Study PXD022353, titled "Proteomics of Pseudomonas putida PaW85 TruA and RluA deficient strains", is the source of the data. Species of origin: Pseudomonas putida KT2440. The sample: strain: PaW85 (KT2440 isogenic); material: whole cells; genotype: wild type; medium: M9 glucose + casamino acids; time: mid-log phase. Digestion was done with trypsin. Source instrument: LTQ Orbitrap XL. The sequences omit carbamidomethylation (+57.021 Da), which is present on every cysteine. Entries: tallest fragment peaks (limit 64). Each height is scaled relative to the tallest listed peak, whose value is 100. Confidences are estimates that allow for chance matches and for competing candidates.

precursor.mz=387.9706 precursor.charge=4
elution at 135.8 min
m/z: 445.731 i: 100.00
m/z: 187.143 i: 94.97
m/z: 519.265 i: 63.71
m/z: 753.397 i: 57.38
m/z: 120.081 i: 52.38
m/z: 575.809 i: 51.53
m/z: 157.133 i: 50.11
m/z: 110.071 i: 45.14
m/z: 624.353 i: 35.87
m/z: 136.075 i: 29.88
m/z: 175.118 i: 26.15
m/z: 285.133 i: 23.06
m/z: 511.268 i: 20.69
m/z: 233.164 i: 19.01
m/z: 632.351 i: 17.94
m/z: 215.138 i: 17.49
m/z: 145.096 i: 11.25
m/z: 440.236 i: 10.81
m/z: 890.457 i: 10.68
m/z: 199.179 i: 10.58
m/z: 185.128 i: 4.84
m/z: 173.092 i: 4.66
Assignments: y1+ at 175.12, y3+ at 440.24, y4+ at 511.27, y5+ at 624.35, y6+ at 753.40, y7+ at 890.46, y7++ at 445.73, y8++ at 519.27, y9++ at 575.81, y10++ at 632.35, b2+ at 185.13, a2+ at 157.13, int AT-CO at 145.10, int AT at 173.09, int TL-CO at 187.14, int TL at 215.14, int FH at 285.13, imm(H) at 110.07, imm(F) at 120.08
Interpretation: LATLIFHELAHQR
Match confidence: very strong, 99%
Also possible: none close
Molecular formula: C71H113N21O18; Intensity explained: 92%